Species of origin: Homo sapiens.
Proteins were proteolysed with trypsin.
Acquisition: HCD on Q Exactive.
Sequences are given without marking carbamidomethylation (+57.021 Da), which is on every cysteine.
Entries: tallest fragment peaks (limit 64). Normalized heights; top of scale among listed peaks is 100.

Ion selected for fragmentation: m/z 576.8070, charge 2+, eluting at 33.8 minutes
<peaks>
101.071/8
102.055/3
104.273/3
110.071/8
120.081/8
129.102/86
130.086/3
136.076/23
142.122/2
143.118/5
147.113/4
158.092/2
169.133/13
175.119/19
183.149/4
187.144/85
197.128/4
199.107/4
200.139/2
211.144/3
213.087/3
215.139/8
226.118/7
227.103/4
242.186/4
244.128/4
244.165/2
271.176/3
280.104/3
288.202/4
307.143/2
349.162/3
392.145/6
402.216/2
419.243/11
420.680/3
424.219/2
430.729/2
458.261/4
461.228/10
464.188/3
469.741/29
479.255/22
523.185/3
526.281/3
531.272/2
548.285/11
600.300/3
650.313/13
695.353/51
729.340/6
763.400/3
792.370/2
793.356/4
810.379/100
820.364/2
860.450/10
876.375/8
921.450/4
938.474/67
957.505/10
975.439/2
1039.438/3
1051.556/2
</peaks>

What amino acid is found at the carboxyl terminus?
Arginine, R.

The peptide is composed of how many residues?
9 residues in total.

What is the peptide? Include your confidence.
1. TLKDFEMIR | 99%

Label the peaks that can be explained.
m/z 175.119: y_1
m/z 288.202: y_2
m/z 419.243: y_3
m/z 548.285: y_4
m/z 695.353: y_5
m/z 810.379: y_6
m/z 938.474: y_7
m/z 469.741: y_7 2+
m/z 1051.556: y_8
m/z 526.281: y_8 2+
m/z 215.139: b_2
m/z 458.261: b_4
m/z 158.092: y_1-NH3
m/z 271.176: y_2-NH3
m/z 402.216: y_3-NH3
m/z 792.370: y_6-H2O
m/z 793.356: y_6-NH3
m/z 921.450: y_7-NH3
m/z 461.228: y_7-NH3 2+
m/z 197.128: b_2-H2O
m/z 187.144: a_2
m/z 242.186: int. LK
m/z 244.128: int. KD
m/z 392.145: int. DFE
m/z 523.185: int. DFEM
m/z 102.055: Imm-E
m/z 120.081: Imm-F